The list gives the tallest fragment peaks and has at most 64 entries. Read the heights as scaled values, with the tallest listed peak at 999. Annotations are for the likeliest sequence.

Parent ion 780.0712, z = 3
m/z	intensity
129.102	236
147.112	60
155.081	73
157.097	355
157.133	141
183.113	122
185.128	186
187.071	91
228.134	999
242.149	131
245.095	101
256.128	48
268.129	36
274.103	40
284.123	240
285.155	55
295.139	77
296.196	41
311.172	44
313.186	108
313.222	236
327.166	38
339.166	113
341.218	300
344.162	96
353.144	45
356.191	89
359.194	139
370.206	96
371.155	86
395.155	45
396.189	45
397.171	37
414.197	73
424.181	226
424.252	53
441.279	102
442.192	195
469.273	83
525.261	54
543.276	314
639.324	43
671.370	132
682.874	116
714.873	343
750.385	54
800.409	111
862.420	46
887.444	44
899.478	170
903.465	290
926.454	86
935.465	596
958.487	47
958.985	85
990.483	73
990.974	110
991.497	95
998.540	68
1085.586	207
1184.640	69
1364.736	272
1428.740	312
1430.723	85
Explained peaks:
| m/z | ion |
|---|---|
| 147.112 | y1 |
| 359.194 | y3 |
| 543.276 | y5 |
| 671.370 | y6 |
| 800.409 | y7 |
| 899.478 | y8 |
| 998.540 | y9 |
| 1085.586 | y10 |
| 1184.640 | y11 |
| 1428.740 | y13 |
| 714.873 | y13++ |
| 750.385 | y14++ |
| 935.465 | y18++ |
| 157.097 | b2 |
| 228.134 | b3 |
| 341.218 | b4 |
| 469.273 | b5 |
| 525.261 | y5-H2O |
| 1364.736 | y13-CH4SO |
| 682.874 | y13-CH4SO++ |
| 903.465 | y18-CH4SO++ |
| 926.454 | y18-H2O++ |
| 990.974 | y19-NH3++ |
| 990.483 | b11-NH3 |
| 129.102 | a2 |
| 313.222 | a4 |
| 441.279 | a5 |
| 155.081 | internal PG |
| 157.133 | internal AL-CO |
| 185.128 | internal AL |
| 187.071 | internal GE |
| 242.149 | internal LQ |
| 245.095 | internal PM(+15.99) |
| 256.128 | internal SAP |
| 274.103 | internal GES |
| 284.123 | internal PGE |
| 313.186 | internal ALQ |
| 344.162 | internal PM(+15.99)V |
| 371.155 | internal PGES |
| 397.171 | internal PSPD |
| 442.192 | internal PGESA |
Potential peptides:
1. GVALQPGESAPM(+15.99)VSVVEKPSPDK - almost certain, 99%
Modified residues: oxidation on M12 | Chemical formula: C101H168N26O35S | Calculated mass: 2337.1886 Da | Precursor error: +1.3 ppm | Matched intensity: 82% | Cleavages seen: 15 of 22 | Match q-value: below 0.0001 | Observed mass: 2337.192 Da

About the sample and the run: Protease used: trypsin. Fragmentation was carried out by HCD, with Q Exactive as the instrument.